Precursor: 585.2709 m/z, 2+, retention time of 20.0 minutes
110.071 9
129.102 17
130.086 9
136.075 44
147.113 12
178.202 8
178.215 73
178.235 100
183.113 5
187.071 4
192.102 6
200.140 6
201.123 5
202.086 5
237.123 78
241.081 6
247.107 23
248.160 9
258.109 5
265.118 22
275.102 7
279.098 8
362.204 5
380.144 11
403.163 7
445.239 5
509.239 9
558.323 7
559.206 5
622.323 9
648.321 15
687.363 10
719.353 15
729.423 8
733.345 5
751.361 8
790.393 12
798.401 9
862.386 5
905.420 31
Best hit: TYDAAGDEVTK
Reliability: 99%
Other candidates: nothing close
Formula: C49H76N12O21
Calculated monoisotopic mass: 1168.5248 Da
Precursor error: +2.1 ppm
Matched intensity: 51%
Bonds covered: 6 of 10
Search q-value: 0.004
Neutral mass: 1168.527 Da
Termini: one end was not made by the enzyme
Stretches of unproven order: T1-Y2, G6-V9
Ions assigned:
129.102 → y1-H2O
130.086 → y1-NH3
136.075 → Imm-Y
147.113 → y1
183.113 → internal VT-H2O
187.071 → internal DA
201.123 → internal VT
237.123 → a2
247.107 → b2-H2O
248.160 → y2
258.109 → internal DAA
265.118 → b2
279.098 → internal YD
380.144 → b3
648.321 → y6
719.353 → y7
790.393 → y8
905.420 → y9

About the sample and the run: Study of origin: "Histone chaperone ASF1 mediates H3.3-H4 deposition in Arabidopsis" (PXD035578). This sample is of Arabidopsis thaliana origin. Conditions of this sample: strain: Col-0; method: IP-MS, 140 min gradient, Orbitrap. Enzyme used for proteolysis: trypsin. The method of fragmentation was HCD.